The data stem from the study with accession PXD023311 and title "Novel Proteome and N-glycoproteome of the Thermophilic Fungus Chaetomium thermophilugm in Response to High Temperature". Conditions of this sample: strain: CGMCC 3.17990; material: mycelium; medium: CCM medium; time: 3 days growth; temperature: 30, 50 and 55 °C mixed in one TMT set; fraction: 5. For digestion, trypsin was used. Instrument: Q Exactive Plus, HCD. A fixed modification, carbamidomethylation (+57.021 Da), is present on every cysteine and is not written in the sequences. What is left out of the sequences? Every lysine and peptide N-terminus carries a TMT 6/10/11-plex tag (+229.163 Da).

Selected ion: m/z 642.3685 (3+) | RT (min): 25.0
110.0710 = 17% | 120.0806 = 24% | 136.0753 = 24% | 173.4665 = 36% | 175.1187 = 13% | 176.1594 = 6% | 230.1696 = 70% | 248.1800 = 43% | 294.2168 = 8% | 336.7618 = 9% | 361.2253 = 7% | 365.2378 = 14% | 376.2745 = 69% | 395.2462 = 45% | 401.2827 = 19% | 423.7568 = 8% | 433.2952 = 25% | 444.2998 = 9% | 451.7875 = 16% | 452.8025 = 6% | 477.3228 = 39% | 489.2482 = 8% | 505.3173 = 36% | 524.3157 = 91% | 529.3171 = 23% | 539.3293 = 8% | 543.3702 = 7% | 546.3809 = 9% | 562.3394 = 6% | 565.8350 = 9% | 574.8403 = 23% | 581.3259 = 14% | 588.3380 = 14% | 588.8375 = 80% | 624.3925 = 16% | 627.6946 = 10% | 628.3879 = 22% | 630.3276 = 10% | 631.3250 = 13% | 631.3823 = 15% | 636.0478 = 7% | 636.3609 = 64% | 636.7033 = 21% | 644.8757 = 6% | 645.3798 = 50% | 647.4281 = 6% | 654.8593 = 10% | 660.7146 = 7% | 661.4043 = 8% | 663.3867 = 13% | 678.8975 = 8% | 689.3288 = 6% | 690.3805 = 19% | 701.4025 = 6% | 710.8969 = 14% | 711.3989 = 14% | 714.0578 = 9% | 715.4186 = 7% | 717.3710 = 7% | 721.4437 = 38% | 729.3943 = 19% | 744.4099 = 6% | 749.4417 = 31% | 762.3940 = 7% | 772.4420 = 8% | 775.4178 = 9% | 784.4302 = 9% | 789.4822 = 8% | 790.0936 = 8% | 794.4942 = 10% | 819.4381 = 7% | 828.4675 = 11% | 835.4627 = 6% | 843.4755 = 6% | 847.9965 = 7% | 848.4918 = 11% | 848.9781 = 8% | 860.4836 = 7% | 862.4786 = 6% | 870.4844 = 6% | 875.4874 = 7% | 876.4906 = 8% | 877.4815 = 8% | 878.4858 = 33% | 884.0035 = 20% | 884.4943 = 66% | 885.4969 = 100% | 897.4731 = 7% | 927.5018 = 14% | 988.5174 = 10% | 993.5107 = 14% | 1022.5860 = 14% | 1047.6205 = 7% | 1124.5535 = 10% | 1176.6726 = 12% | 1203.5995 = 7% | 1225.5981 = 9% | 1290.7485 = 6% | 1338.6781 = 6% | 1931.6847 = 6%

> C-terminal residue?
K = lysine.

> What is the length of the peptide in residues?
The peptide has 10 residues.

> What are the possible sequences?
KITMDELMEK
Certainty: probable, 90%

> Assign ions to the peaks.
* 230.1696 = whole tag
* 294.2168 = b1²⁺
* 376.2745 = y1
* 401.2827 = b3²⁺
* 505.3173 = y2
* 524.3157 = b5²⁺
* 588.8375 = b6²⁺
* 636.3609 = y3
* 645.3798 = b7²⁺
* 710.8969 = b8²⁺
* 711.3989 = b8²⁺ M+1
* 749.4417 = y4
* 775.4178 = b9²⁺
* 878.4858 = y5
* 993.5107 = y6
* 1047.6205 = b5
* 1124.5535 = y7
* 1176.6726 = b6
* 1225.5981 = y8
* 1338.6781 = y9

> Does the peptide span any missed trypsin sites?
1: after K1.

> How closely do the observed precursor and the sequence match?
The error is -7.5 ppm relative to the theoretical m/z of 642.3733.

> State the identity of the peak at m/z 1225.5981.
m/z: 1225.5981 | Ion: y8 | Description: the last 8 residues (TMDELMEK), charge 1+